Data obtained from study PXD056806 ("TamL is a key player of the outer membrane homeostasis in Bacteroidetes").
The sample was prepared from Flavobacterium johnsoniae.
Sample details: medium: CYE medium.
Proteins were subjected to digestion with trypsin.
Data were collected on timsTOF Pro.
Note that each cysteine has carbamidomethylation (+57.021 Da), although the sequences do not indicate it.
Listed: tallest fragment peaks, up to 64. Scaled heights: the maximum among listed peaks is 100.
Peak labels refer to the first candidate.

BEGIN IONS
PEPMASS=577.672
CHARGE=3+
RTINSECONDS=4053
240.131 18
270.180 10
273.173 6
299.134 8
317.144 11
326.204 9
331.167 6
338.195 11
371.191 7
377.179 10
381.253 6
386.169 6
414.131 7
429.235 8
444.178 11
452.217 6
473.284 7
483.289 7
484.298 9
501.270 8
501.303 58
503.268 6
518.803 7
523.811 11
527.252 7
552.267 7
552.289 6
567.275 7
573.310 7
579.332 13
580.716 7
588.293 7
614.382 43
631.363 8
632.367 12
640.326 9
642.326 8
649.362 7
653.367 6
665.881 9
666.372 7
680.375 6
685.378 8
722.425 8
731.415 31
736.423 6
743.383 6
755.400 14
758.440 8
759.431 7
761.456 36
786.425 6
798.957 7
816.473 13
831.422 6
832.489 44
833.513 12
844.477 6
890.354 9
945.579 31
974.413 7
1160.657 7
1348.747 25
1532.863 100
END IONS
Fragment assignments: y4 501.303 | y5 614.382 | y6 761.456 | y7 832.489 | y8 945.579 | y8++ 473.284 | y9++ 523.811 | y10 1160.657 | y11++ 631.363 | y12 1348.747 | y13++ 731.415 | y14 1532.863 | y15++ 816.473 | b3 270.180 | b7 685.378 | b8 786.425 | y4-H2O 483.289 | y12-H2O++ 665.881 | y12-NH3++ 666.372 | y13-H2O++ 722.425 | a8 758.440 | int(TNT-H2O) 299.134 | int(TNT) 317.144
Likeliest peptide: VVALSTNTIAFIPEKK [0.50]; or VVALSTNTLAFIPEKK [0.50]
The I/L forms fit the peaks equally well.